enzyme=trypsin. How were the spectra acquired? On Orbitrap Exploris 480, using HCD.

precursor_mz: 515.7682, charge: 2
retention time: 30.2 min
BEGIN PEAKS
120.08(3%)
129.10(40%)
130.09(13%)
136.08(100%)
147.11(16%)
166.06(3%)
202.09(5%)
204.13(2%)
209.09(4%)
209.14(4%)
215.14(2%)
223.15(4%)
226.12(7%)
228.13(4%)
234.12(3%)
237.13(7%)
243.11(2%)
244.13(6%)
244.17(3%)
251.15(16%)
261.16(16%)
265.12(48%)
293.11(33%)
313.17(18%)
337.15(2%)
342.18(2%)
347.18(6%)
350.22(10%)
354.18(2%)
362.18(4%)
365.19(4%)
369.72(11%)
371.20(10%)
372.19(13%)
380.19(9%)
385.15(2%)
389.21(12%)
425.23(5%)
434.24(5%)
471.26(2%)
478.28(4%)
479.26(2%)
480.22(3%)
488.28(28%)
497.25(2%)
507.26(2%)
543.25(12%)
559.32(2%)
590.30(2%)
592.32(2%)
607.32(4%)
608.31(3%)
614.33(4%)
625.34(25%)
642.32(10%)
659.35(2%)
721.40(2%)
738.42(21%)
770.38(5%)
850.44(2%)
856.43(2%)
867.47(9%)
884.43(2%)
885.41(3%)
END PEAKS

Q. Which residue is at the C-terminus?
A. K, that is, lysine.

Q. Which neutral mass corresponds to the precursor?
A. 1029.522 Da, where the mass equals 2 times (m/z − 1.00728).

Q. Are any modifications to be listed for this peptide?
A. No, there is none to report.

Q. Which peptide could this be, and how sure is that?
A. YELHVQNK
Match probability: 99%

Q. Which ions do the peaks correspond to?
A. immonium Y = 136.08, a2 = 265.12, y1-H2O = 129.10, b2 = 293.11, y4 = 488.28, y5 = 625.34, y6 = 738.42, y5^2 = 313.17, int LH = 251.15, y1 = 147.11, y2 = 261.16, y1-NH3 = 130.09, y3-NH3 = 372.19, y3 = 389.21, b4 = 543.25, y6^2 = 369.72, b5 = 642.32, int LHV = 350.22, y3-H2O = 371.20, int ELH = 380.19, y7 = 867.47, int HV = 237.13, y2-NH3 = 244.13, y7-H2O^2 = 425.23, y7^2 = 434.24, b6 = 770.38, int VQ = 228.13, a5 = 614.33, int HVQ = 365.19, int ELH-H2O = 362.18, int LH-CO = 223.15, int HV-CO = 209.14, int LHVQ = 478.28, y5-NH3 = 608.31, y4-NH3 = 471.26, int QN = 243.11, prec-NH3^2 = 507.26, int ELHV = 479.26, b7 = 884.43, y7-NH3 = 850.44, int VQN = 342.18, y6-NH3 = 721.40, a7 = 856.43

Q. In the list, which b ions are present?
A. b2, b4, b5, b6 and b7.

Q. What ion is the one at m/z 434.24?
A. Ion: y7^2. m/z: 434.24. Corresponds to the last 7 residues (ELHVQNK), charge 2+.

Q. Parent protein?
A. Uncharacterized protein (Mp_1g20920, A0AAF6ASG5), residues 273 to 280; it is shared, with other genes numbering 1.